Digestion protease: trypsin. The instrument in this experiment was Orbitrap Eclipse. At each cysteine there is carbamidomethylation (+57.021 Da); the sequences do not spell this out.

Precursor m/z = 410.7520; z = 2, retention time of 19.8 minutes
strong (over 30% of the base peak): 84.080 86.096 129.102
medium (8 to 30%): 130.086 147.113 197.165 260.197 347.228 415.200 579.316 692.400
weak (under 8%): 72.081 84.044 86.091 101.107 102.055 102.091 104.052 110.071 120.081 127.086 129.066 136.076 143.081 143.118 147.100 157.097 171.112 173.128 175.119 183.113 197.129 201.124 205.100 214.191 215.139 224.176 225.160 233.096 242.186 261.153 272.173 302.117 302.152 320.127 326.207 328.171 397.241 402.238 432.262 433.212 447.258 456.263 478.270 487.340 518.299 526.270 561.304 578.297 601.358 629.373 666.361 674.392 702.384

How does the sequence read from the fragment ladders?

Since the precursor at m/z 410.7520 has charge 2+, its neutral mass is 819.489 Da.

y ladder as read from the C-terminus, with water plus a proton (19.018) as the base:
y1 147.113: +128.095 = K
y2 260.197: +113.084 = L/I
y3 347.228: +87.031 = S
y4 478.270: +131.042 = M
y5 579.316: +101.046 = T
y6 692.400: +113.084 = L/I
Mass difference, last y ion to MH+: 128.10 = K

Starting from a proton (1.007), the b series reads from the N-terminus:
b2 242.186: +241.179 = a gap that may be K + L/I (this step gives no order)
b? 561.304: +319.118 = an unread stretch
b? 674.392: +113.088 = L/I
What is left from the last b ion to MH+ less water: 128.09 = K

The peptide assignment is KLTMSLK, for which the calculated mass is 819.489 Da. The masses do not tell L from I, so that choice is not read from the ladders.

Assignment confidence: 99%
Fragment matches: [(84.080, "Imm-K-NH3"), (86.096, "Imm-L/I"), (101.107, "a(1)"), (104.052, "Imm-M"), (129.102, "y(1)-H2O"), (130.086, "y(1)-NH3"), (147.113, "y(1)"), (214.191, "a(2)"), (224.176, "b(2)-H2O"), (225.160, "b(2)-NH3"), (242.186, "b(2)"), (260.197, "y(2)"), (302.117, "int. TMS-H2O"), (320.127, "int. TMS"), (326.207, "b(3)-NH3"), (347.228, "y(3)"), (402.238, "precursor-NH3^2+"), (433.212, "int. LTMS"), (456.263, "b(4)-H2O"), (478.270, "y(4)"), (561.304, "b(5)"), (579.316, "y(5)"), (674.392, "b(6)"), (692.400, "y(6)")]